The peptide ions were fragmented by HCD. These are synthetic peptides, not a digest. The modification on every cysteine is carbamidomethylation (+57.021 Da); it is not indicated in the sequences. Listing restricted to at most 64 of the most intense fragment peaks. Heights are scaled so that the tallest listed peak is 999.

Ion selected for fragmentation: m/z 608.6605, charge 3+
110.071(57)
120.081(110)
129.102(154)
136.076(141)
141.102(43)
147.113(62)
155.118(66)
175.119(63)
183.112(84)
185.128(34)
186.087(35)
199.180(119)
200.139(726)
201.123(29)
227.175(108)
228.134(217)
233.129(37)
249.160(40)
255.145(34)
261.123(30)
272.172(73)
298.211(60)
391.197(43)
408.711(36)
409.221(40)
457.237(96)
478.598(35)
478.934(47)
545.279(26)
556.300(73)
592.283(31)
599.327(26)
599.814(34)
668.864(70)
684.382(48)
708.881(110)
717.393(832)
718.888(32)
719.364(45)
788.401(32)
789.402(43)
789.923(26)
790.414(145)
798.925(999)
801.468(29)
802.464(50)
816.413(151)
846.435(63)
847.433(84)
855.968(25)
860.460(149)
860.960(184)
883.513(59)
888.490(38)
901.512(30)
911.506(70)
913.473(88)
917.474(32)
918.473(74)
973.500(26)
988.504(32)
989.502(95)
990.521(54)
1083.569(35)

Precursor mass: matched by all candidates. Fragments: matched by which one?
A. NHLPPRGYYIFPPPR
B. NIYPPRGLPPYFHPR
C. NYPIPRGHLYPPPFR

B

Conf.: confident, 99%
Fragment annotation:
110.07 → Imm-H
120.08 → Imm-F
136.08 → Imm-Y
175.12 → y1
200.14 → a2
228.13 → b2
233.13 → int. YP-CO
255.15 → y2-NH3
261.12 → int. YP
272.17 → y2
391.20 → b3
408.71 → y6++
457.24 → y7++
478.60 → y12+++
478.93 → y12+++ M+1
556.30 → y4
668.86 → y11++
708.88 → y12-NH3++
717.39 → y12++
719.36 → y5
790.41 → y13-NH3++
798.93 → y13++
816.41 → y6
883.51 → a8
911.51 → b8
913.47 → y7
1083.57 → y9